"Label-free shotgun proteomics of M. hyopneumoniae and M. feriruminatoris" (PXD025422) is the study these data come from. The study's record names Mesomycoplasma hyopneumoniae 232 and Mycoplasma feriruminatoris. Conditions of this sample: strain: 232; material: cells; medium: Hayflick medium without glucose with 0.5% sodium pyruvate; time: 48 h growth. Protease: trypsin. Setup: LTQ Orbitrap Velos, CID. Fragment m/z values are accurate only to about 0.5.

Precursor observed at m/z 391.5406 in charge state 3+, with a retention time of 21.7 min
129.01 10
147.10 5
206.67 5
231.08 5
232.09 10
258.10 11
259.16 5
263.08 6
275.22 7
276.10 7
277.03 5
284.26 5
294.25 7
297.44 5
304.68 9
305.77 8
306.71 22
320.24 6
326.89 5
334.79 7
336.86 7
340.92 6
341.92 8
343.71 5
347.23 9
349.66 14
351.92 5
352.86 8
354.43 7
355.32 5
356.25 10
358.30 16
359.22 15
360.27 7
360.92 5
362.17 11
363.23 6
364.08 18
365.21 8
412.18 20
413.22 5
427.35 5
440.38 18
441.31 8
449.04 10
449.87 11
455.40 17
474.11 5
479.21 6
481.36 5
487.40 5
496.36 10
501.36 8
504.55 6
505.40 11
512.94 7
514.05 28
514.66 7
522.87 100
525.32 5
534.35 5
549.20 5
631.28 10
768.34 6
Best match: KFEENLHQK - almost certain, 99%
Mods: none; Molecular formula: C52H81N15O16; Calculated mass: 1171.5986 Da; Precursor error: +1.2 ppm; Share of listed intensity explained: 32%; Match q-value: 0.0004; Neutral mass: 1171.600 Da
Labelled peaks: y8++ = 522.87 | b8++ or y8-H2O++ = 514.05 | y3+ = 412.18 | y2-NH3+ or b2-H2O+ = 258.10 | y1-H2O+ = 129.01 | y2+ = 275.22 | y6+ = 768.34 | y5++ = 320.24 | b4+ = 534.35 | y3+ isotope = 413.22 | y4+ = 525.32 | y1+ = 147.10